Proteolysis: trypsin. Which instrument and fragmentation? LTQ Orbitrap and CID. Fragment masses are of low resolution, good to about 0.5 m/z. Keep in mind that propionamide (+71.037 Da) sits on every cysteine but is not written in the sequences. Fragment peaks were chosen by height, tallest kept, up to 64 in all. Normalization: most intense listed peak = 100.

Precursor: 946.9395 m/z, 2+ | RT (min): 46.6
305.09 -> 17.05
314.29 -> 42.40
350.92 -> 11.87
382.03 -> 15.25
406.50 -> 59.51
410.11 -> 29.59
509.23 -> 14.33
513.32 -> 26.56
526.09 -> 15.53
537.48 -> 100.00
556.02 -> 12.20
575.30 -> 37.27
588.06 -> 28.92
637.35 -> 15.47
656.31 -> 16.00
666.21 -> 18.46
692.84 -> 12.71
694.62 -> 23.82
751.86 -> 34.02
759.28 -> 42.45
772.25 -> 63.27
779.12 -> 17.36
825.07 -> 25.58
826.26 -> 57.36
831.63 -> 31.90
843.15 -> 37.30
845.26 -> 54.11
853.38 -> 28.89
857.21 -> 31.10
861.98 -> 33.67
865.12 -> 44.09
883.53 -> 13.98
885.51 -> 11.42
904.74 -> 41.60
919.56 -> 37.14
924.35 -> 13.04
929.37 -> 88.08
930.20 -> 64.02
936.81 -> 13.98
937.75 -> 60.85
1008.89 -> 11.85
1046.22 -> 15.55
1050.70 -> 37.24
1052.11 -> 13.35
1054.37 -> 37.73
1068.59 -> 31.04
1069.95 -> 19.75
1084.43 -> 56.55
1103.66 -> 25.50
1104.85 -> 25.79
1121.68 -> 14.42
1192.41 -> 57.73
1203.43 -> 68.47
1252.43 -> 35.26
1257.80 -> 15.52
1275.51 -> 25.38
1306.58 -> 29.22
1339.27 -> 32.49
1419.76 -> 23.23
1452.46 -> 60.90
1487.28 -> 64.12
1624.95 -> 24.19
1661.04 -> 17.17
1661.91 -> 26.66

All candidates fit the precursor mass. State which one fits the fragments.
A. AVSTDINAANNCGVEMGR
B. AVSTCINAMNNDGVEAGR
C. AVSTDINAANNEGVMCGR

Best fit: C

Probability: 99%
Interpreted peaks:
526.09 y9^2
772.25 b8
843.15 b9
861.98 y16^2
937.75 precursor-18^2
1192.41 y11
1306.58 y12
1419.76 y13